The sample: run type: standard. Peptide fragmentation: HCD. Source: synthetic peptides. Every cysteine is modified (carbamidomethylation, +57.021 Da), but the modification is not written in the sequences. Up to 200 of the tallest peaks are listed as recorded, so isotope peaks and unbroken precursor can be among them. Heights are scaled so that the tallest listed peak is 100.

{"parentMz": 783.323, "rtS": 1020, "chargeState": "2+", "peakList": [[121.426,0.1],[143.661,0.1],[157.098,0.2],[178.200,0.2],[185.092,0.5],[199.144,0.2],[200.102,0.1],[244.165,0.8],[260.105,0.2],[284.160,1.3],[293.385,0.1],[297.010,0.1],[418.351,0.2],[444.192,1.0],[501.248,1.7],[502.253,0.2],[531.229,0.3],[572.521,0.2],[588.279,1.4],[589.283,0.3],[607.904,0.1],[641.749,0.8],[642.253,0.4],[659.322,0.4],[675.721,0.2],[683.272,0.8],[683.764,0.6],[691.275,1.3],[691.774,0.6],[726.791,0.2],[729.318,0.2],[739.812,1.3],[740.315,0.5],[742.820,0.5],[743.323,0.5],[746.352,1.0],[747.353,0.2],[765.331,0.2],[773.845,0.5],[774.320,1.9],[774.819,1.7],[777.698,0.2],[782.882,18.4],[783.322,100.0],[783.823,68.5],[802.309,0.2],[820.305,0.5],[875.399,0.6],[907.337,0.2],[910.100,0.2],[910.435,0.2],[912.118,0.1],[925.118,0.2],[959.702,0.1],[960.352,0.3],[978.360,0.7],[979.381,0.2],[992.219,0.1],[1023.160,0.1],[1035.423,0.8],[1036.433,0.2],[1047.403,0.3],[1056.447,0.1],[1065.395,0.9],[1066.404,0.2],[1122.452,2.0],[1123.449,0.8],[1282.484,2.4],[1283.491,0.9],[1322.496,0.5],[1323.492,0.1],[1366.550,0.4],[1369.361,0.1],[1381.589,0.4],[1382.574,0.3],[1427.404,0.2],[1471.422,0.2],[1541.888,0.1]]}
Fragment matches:
- a2, 157.098
- b2, 185.092
- y2, 244.165
- int VC, 260.105
- b3, 284.160
- b4, 444.192
- y4, 501.248
- y4 13C, 502.253
- b5, 531.229
- y5, 588.279
- y5 13C, 589.283
- y11(2+), 641.749
- y11(2+) 13C, 642.253
- y6, 659.322
- y12(2+), 691.275
- y12(2+) 13C, 691.774
- y7-17, 729.318
- y13(2+), 739.812
- y13(2+) 13C, 740.315
- y7, 746.352
- y7 13C, 747.353
- parent-18(2+), 774.320
- parent-18(2+) 13C, 774.819
- parent(2+), 783.322
- parent(2+) 13C, 783.823
- b7, 820.305
- y8, 875.399
- b8, 907.337
- b9-18, 960.352
- b9, 978.360
- y9, 1035.423
- y9 13C, 1036.433
- b10-18, 1047.403
- b10, 1065.395
- b10 13C, 1066.404
- y10, 1122.452
- y10 13C, 1123.449
- y11, 1282.484
- y11 13C, 1283.491
- b12, 1322.496
- b12 13C, 1323.492
Matches:
* SPVCSCESASPCPK | 99%
Elemental formula: C61H100N18O24S3 | Backbone bonds with an ion: 11 of 13 | Precursor neutral mass: 1564.631 Da | Stretches of unproven order: P11-C12, P13-K14